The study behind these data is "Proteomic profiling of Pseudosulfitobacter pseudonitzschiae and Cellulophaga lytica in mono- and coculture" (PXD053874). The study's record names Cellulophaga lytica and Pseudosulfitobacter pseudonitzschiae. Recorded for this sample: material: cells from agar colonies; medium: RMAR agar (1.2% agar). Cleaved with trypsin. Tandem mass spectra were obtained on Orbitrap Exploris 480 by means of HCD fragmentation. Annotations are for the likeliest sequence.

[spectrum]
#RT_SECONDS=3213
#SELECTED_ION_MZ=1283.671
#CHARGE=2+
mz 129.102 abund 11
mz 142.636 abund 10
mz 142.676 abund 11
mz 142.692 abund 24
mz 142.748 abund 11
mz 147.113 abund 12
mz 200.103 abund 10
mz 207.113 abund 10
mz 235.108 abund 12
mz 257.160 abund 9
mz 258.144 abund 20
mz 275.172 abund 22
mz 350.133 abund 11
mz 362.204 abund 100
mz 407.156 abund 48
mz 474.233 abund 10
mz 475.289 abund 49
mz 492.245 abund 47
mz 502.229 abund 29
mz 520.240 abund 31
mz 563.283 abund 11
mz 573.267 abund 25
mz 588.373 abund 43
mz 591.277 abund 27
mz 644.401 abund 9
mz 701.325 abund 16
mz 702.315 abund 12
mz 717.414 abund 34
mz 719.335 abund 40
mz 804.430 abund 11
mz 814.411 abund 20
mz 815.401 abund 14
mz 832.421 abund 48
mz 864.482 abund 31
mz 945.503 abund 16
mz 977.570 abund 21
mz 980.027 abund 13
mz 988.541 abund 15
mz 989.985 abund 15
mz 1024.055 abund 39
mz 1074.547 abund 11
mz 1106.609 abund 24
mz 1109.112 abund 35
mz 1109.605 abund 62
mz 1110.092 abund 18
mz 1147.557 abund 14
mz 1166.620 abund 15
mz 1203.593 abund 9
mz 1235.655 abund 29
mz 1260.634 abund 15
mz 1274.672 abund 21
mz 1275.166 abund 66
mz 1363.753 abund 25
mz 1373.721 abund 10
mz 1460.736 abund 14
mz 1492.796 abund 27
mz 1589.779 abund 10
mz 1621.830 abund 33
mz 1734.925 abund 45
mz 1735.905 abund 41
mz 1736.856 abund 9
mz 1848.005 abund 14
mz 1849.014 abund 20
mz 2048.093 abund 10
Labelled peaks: 147.113 is y1, 275.172 is y2, 362.204 is y3, 475.289 is y4, 588.373 is y5, 717.414 is y6, 864.482 is y7, 977.570 is y8, 1106.609 is y9, 1235.655 is y10, 1363.753 is y11, 1492.796 is y12, 1621.830 is y13, 1734.925 is y14, 1848.005 is y15, 988.541 is y16++, 1024.055 is y17++, 1109.112 is y19++, 1166.620 is y20++, 235.108 is b2, 350.133 is b3, 407.156 is b4, 520.240 is b5, 591.277 is b6, 719.335 is b7, 832.421 is b8, 945.503 is b9, 1074.547 is b10, 1203.593 is b11, 1460.736 is b13, 1589.779 is b14, 989.985 is b17++, 129.102 is y1-H2O, 257.160 is y2-H2O, 258.144 is y2-NH3, 980.027 is y16-NH3++, 502.229 is b5-H2O, 573.267 is b6-H2O, 701.325 is b7-H2O, 702.315 is b7-NH3, 814.411 is b8-H2O, 815.401 is b8-NH3, 207.113 is a2, 492.245 is a5, 563.283 is a6, 804.430 is a8, 1274.672 is parent-H2O++, 1275.166 is parent-NH3++, 200.103 is internal AQ, 1109.605 is y19++ 13C, 1849.014 is y15 13C
Best hit: SFDGIAQILEEKEELFELLSQK
Est. probability: 0.99
Other candidates: nothing close
Formula: C116H184N26O39
Calculated mass: 2565.3214 Da
Matched intensity: 87%
Organism: Cellulophaga lytica
Residues whose order the peaks leave open: S1-F2